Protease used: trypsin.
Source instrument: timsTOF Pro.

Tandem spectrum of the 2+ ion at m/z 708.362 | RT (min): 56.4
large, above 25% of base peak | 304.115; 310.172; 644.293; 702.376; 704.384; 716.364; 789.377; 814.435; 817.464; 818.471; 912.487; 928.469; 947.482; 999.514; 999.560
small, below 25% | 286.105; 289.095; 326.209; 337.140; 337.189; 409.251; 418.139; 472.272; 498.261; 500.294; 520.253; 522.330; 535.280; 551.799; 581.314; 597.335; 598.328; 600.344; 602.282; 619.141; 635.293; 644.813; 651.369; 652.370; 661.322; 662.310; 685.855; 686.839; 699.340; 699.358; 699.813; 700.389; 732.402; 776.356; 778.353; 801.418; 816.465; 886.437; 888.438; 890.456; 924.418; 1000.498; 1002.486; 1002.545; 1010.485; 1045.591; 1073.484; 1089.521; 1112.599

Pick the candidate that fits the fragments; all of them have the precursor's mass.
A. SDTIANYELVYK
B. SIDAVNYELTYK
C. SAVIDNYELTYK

A, peptide SDTIANYELVYK. Count the b and y ions that match: 10 for A, 1 for B and 1 for C.

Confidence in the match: confident
Peak labels: {"y8": 999.514, "y7": 928.469, "b3": 304.115, "y6": 814.435, "y2": 310.172, "b3-H2O": 286.105, "y9": 1112.599, "y10-H2O^2": 598.328, "y4": 522.330, "precursor-H2O^2": 699.358, "b10-NH3": 1089.521, "y3": 409.251, "y5": 651.369, "b6": 602.282}